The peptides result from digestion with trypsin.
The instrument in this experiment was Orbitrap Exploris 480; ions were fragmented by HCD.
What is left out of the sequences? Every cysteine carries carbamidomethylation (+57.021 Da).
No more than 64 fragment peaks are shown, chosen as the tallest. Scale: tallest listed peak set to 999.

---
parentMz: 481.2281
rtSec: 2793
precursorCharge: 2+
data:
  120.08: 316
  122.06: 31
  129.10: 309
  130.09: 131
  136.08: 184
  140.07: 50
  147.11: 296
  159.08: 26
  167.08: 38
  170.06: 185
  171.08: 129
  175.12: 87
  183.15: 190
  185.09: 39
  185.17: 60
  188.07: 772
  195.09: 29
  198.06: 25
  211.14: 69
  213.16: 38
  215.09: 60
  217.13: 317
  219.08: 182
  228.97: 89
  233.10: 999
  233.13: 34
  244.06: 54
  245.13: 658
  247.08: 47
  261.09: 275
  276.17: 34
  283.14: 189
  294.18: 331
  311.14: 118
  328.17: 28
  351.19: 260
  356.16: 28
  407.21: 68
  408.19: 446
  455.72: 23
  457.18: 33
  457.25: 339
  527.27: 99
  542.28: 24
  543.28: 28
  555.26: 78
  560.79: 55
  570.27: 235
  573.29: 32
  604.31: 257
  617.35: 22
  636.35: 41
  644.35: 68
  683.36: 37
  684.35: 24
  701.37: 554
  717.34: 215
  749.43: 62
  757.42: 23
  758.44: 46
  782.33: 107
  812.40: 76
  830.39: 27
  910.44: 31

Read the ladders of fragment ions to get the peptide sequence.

The precursor is at m/z 481.2281, its charge is 2+, and its neutral mass is 960.442 Da.

Take water plus a proton (19.018) as the start and read the y series from the C-terminus:
y1 147.11: +128.09 = K
y2 294.18: +147.07 = F
y3 457.25: +163.07 = Y
y4 604.31: +147.06 = F
y5 701.37: +97.06 = P
From the last y ion to the whole peptide (MH+): 260.08 = a gap that may be E + M (this step gives no order)

Combined: (260.08 Da)PFYFK. These steps give only the mass of each gap.

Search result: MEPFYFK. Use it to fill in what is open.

260.08 Da is ME, whose residues add up to 260.083.
Its calculated mass is 960.442 Da, and the precursor gives 960.442.

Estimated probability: 0.99
Fragment ions:
mz,ion
120.08,immonium F
129.10,y1-H2O
130.09,y1-NH3
136.08,immonium Y
147.11,y1
217.13,PF-CO internal
233.10,a2
245.13,PF internal
261.09,b2
276.17,y2-H2O
283.14,FY-CO internal
294.18,y2
311.14,FY internal
351.19,y5²⁺
408.19,PFY internal
457.25,y3
555.26,PFYF internal
604.31,y4
701.37,y5
812.40,y6-H2O